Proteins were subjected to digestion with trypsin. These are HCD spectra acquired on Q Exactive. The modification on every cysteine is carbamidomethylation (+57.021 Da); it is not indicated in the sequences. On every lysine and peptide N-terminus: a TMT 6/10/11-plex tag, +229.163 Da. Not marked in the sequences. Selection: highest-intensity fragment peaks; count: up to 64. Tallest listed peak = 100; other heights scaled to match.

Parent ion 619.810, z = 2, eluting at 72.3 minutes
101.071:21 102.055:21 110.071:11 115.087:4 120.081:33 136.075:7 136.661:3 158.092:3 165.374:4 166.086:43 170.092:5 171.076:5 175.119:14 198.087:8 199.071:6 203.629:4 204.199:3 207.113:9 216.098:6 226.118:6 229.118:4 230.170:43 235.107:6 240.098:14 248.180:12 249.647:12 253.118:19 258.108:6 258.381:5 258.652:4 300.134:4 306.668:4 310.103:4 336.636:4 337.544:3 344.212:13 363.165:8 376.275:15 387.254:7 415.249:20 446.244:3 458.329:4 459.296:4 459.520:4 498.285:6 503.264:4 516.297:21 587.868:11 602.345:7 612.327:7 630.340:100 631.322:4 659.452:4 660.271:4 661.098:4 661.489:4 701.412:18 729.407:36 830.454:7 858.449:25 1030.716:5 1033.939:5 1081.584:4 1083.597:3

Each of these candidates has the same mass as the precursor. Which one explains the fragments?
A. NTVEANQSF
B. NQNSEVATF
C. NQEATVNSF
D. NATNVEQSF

D

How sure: almost certain
Annotated peaks:
- y1, 166.086
- y2, 253.118
- b1, 344.212
- b2, 415.249
- b3, 516.297
- b4, 630.340
- b5, 729.407
- b6, 858.449
- y2-H2O, 235.107
- y3-H2O, 363.165
- b3-H2O, 498.285
- b4-H2O, 612.327
- a2, 387.254
- a4, 602.345
- a5, 701.412
- a6, 830.454
- internal TN-H2O, 198.087
- internal TN, 216.098
- internal VE, 229.118
- internal EQ-H2O, 240.098
- internal EQ, 258.108
- imm Q, 101.071
- imm E, 102.055
- imm F, 120.081
- intact tag, 230.170